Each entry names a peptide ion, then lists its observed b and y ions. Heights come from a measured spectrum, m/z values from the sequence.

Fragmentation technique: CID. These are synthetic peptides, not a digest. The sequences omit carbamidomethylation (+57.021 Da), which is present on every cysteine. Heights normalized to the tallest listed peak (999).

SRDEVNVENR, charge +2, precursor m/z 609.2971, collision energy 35
- 1130.555,1 y9
- 1043.475,81 b9
- 974.454,178 y8
- 929.432,205 b8
- 859.427,87 y7
- 800.390,80 b7
- 730.384,157 y6
- 701.321,78 b6
- 631.316,103 y5
- 587.278,999 b5
- 565.781,149 y9 2+
- 522.241,23 b9 2+
- 517.273,61 y4
- 488.210,160 b4
- 487.731,412 y8 2+
- 465.220,14 b8 2+
- 430.217,10 y7 2+
- 418.204,64 y3
- 359.167,79 b3
- 351.164,12 b6 2+
- 316.162,11 y5 2+
- 294.143,7 b5 2+
- 289.162,121 y2
- 244.140,35 b2
- 175.119,24 y1

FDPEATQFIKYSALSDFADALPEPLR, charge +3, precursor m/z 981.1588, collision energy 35
- 1960.933,1 b17
- 1813.864,3 b16
- 1764.880,1 y16
- 1698.837,3 b15
- 1611.805,13 b14
- 1601.817,1 y15
- 1514.785,2 y14
- 1498.721,10 b13
- 1443.748,7 y13
- 1427.684,8 b12
- 1397.700,3 y25 2+
- 1384.179,38 b25 2+
- 1340.652,9 b11
- 1340.187,2 y24 2+
- 1330.664,28 y12
- 1291.661,6 y23 2+
- 1279.110,118 b23 2+
- 1243.632,26 y11
- 1227.139,5 y22 2+
- 1214.589,27 b22 2+
- 1191.621,8 y21 2+
- 1177.589,15 b10
- 1166.063,999 b21 2+
- 1141.097,10 y20 2+
- 1128.605,38 y10
- 1109.521,226 b20 2+
- 1074.002,39 b19 2+
- 1049.494,37 b9
- 1016.489,64 b18 2+
- 1003.533,12 y18 2+
- 936.410,17 b8
- 910.499,92 y8
- 907.436,57 b16 2+
- 806.406,20 b14 2+
- 801.412,7 y15 2+
- 795.472,84 y7
- 789.341,14 b7
- 724.435,168 y6
- 722.378,4 y13 2+
- 714.346,8 b12 2+
- 670.830,4 b11 2+
- 665.836,4 y12 2+
- 661.283,3 b6
- 622.320,3 y11 2+
- 611.351,782 y5
- 589.298,2 b10 2+
- 560.235,5 b5
- 514.298,14 y4
- 491.272,4 y9 2+
- 489.198,5 b4
- 398.240,3 y7 2+
- 385.256,78 y3
- 362.721,1 y6 2+
- 360.155,1 b3
- 306.179,1 y5 2+
- 288.203,2 y2

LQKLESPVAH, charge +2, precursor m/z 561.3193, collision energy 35
- 1008.547,5 y9
- 966.562,402 b9
- 895.525,122 b8
- 880.489,881 y8
- 796.456,5 b7
- 752.394,931 y7
- 699.404,125 b6
- 639.310,512 y6
- 612.372,288 b5
- 510.267,526 y5
- 504.777,119 y9 2+
- 483.329,381 b4
- 448.266,20 b8 2+
- 440.748,999 y8 2+
- 423.235,217 y4
- 370.245,120 b3
- 326.182,11 y3
- 320.158,1 y6 2+
- 306.689,1 b5 2+
- 242.150,390 b2
- 227.114,97 y2

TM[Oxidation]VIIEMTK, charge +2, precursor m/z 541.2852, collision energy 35
- 980.516,14 y8
- 935.458,488 b8
- 834.410,454 b7
- 833.480,999 y7
- 734.412,527 y6
- 703.370,53 b6
- 621.328,279 y5
- 574.327,67 b5
- 490.761,118 y8 2+
- 461.243,180 b4
- 417.244,11 y7 2+
- 379.201,83 y3
- 348.159,255 b3
- 311.167,8 y5 2+
- 249.090,313 b2
- 248.160,30 y2

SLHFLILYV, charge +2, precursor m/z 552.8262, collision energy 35
- 987.566,153 b8
- 904.529,5 y7
- 824.503,346 b7
- 767.470,10 y6
- 711.419,174 b6
- 620.402,2 y5
- 598.335,29 b5
- 509.310,28 y8 2+
- 507.318,82 y4
- 494.287,999 b8 2+
- 485.251,74 b4
- 412.755,16 b7 2+
- 394.234,103 y3
- 338.182,10 b3
- 299.671,1 b5 2+
- 281.150,232 y2
- 243.129,3 b4 2+
- 201.123,1 b2

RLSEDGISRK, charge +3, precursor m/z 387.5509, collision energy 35
- 858.432,2 b8
- 804.421,1 y7
- 771.400,14 b7
- 675.378,27 y6
- 658.315,328 b6
- 601.294,472 b5
- 560.352,102 y5
- 507.770,129 b9 2+
- 503.330,82 y4
- 486.267,279 b4
- 446.230,14 y8 2+
- 429.719,9 b8 2+
- 402.714,6 y7 2+
- 390.246,158 y3
- 357.224,68 b3
- 338.193,329 y6 2+
- 329.661,66 b6 2+
- 303.214,23 y2
- 301.151,36 b5 2+
- 280.679,999 y5 2+
- 270.192,65 b2
- 252.169,59 y4 2+
- 243.637,11 b4 2+
- 195.627,38 y3 2+
- 179.116,1 b3 2+
- 152.111,1 y2 2+
- 147.113,21 y1

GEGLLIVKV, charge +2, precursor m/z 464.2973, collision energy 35
- 810.508,491 b8
- 741.523,311 y7
- 684.502,38 y6
- 682.413,745 b7
- 583.345,450 b6
- 571.418,314 y5
- 470.261,203 b5
- 458.334,206 y4
- 435.787,16 y8 2+
- 405.758,999 b8 2+
- 371.265,24 y7 2+
- 357.177,321 b4
- 345.250,238 y3
- 286.213,20 y5 2+
- 246.181,394 y2
- 244.093,44 b3
- 187.071,134 b2

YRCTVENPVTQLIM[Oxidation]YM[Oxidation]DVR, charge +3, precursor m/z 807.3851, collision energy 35
- 1611.787,4 y13
- 1574.800,13 b13
- 1497.744,9 y12
- 1461.715,62 b12
- 1348.631,42 b11
- 1301.623,247 y10
- 1220.573,55 b10
- 1200.575,166 y9
- 1123.518,478 b18 2+
- 1119.525,178 b9
- 1073.984,338 b17 2+
- 1072.517,206 y8
- 1050.992,39 y17 2+
- 1020.457,21 b8
- 1016.470,375 b16 2+
- 970.976,55 y16 2+
- 959.432,999 y7
- 923.404,251 b7
- 920.453,74 y15 2+
- 870.918,99 y14 2+
- 861.421,474 b14 2+
- 846.348,769 y6
- 787.903,863 b13 2+
- 749.376,347 y12 2+
- 731.361,976 b12 2+
- 699.313,411 y5
- 680.318,80 b5
- 674.819,262 b11 2+
- 651.315,260 y10 2+
- 610.790,142 b10 2+
- 600.791,84 y9 2+
- 581.250,30 b4
- 560.266,191 b9 2+
- 536.250,187 y4
- 510.732,115 b8 2+
- 480.220,127 y7 2+
- 480.202,127 b3
- 462.206,34 b7 2+
- 423.678,51 y6 2+
- 405.184,8 b6 2+
- 389.214,127 y3
- 350.160,12 y5 2+
- 340.663,12 b5 2+
- 320.172,31 b2
- 274.187,139 y2

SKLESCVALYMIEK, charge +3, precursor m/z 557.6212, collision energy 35
- 1213.596,2 y10
- 1151.577,10 b10
- 988.513,69 b9
- 966.533,40 y8
- 875.429,219 b8
- 867.464,489 y7
- 804.392,297 b7
- 796.427,818 y6
- 792.412,7 y13 2+
- 762.875,313 b13 2+
- 728.365,80 y12 2+
- 705.324,245 b6
- 698.354,107 b12 2+
- 683.343,999 y5
- 671.823,40 y11 2+
- 641.812,117 b11 2+
- 607.301,72 y10 2+
- 576.292,262 b10 2+
- 563.785,43 y9 2+
- 520.280,442 y4
- 494.760,743 b9 2+
- 483.770,182 y8 2+
- 458.261,171 b4
- 438.218,747 b8 2+
- 434.236,342 y7 2+
- 402.700,761 b7 2+
- 398.717,178 y6 2+
- 389.239,404 y3
- 353.165,188 b6 2+
- 342.175,185 y5 2+
- 329.218,83 b3
- 276.155,87 y2
- 273.150,14 b5 2+
- 216.134,140 b2
- 195.123,15 y3 2+
- 165.113,2 b3 2+

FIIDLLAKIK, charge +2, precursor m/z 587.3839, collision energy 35
- 1027.655,138 b9
- 1026.692,14 y9
- 914.571,473 b8
- 913.608,999 y8
- 800.524,506 y7
- 786.476,58 b7
- 715.439,46 b6
- 685.497,237 y6
- 602.355,60 b5
- 572.413,235 y5
- 514.331,128 b9 2+
- 513.850,128 y9 2+
- 489.271,135 b4
- 459.329,195 y4
- 457.789,416 b8 2+
- 457.308,416 y8 2+
- 400.766,13 y7 2+
- 388.292,62 y3
- 374.244,32 b3
- 343.252,17 y6 2+
- 286.710,1 y5 2+
- 261.160,254 b2
- 260.197,51 y2

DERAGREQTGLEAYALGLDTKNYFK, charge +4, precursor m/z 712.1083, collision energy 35
- 1432.747,2 y12
- 1276.622,42 b23 2+
- 1269.684,13 y11
- 1198.647,53 y10
- 1138.069,36 b21 2+
- 1100.508,9 b10
- 1085.563,272 y9
- 1074.022,42 b20 2+
- 1043.486,9 b9
- 1028.541,85 y8
- 1023.498,238 b19 2+
- 1016.523,15 y18 2+
- 965.984,302 b18 2+
- 952.494,70 y17 2+
- 915.457,245 y7
- 910.800,188 y24 3+
- 909.442,578 b17 2+
- 901.970,40 y16 2+
- 880.932,362 b16 2+
- 873.459,113 y15 2+
- 867.786,189 y23 3+
- 824.390,999 b15 2+
- 816.917,37 y14 2+
- 800.430,155 y6
- 797.063,88 b22 3+
- 792.073,107 y21 3+
- 788.871,617 b14 2+
- 759.049,90 b21 3+
- 752.396,87 y13 2+
- 721.032,21 y19 3+
- 716.877,9 y12 2+
- 707.339,7 b13 2+
- 699.382,244 y5
- 685.338,255 b6
- 682.668,104 b19 3+
- 671.821,410 b12 2+
- 644.325,114 b18 3+
- 635.346,119 y11 2+
- 635.332,119 y17 3+
- 607.300,56 b11 2+
- 606.631,63 b17 3+
- 601.649,26 y16 3+
- 599.827,119 y10 2+
- 587.624,37 b16 3+
- 582.642,12 y15 3+
- 571.287,130 y4
- 543.285,152 y9 2+
- 526.250,38 b14 3+
- 522.247,34 b9 2+
- 514.774,73 y8 2+
- 478.254,26 y12 3+
- 472.215,62 b4
- 471.895,62 b13 3+
- 458.232,54 y7 2+
- 457.245,23 y3
- 448.216,20 b12 3+
- 407.694,13 b7 2+
- 405.202,10 b11 3+
- 401.178,128 b3
- 400.719,128 y6 2+
- 367.508,17 b10 3+
- 350.195,21 y5 2+
- 348.500,11 b9 3+
- 343.519,11 y8 3+
- 343.172,11 b6 2+
- 305.824,1 y7 3+
- 294.181,41 y2
- 286.147,30 y4 2+
- 272.132,6 b7 3+
- 265.122,17 b5 2+
- 245.077,19 b2
- 233.799,3 y5 3+
- 229.126,22 y3 2+
- 229.117,22 b6 3+
- 201.093,4 b3 2+

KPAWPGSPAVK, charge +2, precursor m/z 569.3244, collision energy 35
- 1009.547,299 y10
- 991.536,233 b10
- 912.494,285 y9
- 892.468,132 b9
- 841.457,403 y8
- 821.430,4 b8
- 724.378,72 b7
- 655.377,999 y7
- 637.346,49 b6
- 580.324,13 b5
- 558.325,35 y6
- 505.277,379 y10 2+
- 501.303,21 y5
- 496.272,31 b10 2+
- 483.271,493 b4
- 456.751,5 y9 2+
- 446.737,21 b9 2+
- 421.232,54 y8 2+
- 414.271,83 y4
- 411.219,10 b8 2+
- 362.692,1 b7 2+
- 328.192,15 y7 2+
- 317.218,5 y3
- 297.192,22 b3
- 290.666,1 b5 2+
- 251.155,1 y5 2+
- 246.181,19 y2
- 226.155,97 b2

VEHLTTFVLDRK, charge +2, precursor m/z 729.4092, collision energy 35
- 1358.743,7 y11
- 1311.706,232 b11
- 1229.700,47 y10
- 1155.604,385 b10
- 1092.641,189 y9
- 1040.578,71 b9
- 979.557,673 y8
- 927.493,186 b8
- 878.509,223 y7
- 828.425,64 b7
- 777.462,183 y6
- 681.357,195 b6
- 679.875,410 y11 2+
- 656.356,249 b11 2+
- 630.393,165 y5
- 615.354,999 y10 2+
- 580.309,149 b5
- 578.306,360 b10 2+
- 546.824,39 y9 2+
- 531.325,155 y4
- 490.282,24 y8 2+
- 479.261,165 b4
- 464.250,21 b8 2+
- 439.758,32 y7 2+
- 418.241,54 y3
- 389.235,144 y6 2+
- 366.177,237 b3
- 341.182,168 b6 2+
- 303.214,204 y2
- 229.118,9 b2

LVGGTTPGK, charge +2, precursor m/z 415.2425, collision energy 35
- 716.394,26 y8
- 683.372,2 b8
- 626.351,293 b7
- 617.325,999 y7
- 560.304,19 y6
- 529.298,14 b6
- 503.282,7 y5
- 428.250,4 b5
- 402.235,7 y4
- 358.701,16 y8 2+
- 327.203,13 b4
- 309.166,2 y7 2+
- 301.187,20 y3
- 270.181,12 b3
- 252.145,1 y5 2+
- 213.160,325 b2
- 204.134,15 y2
- 147.113,1 y1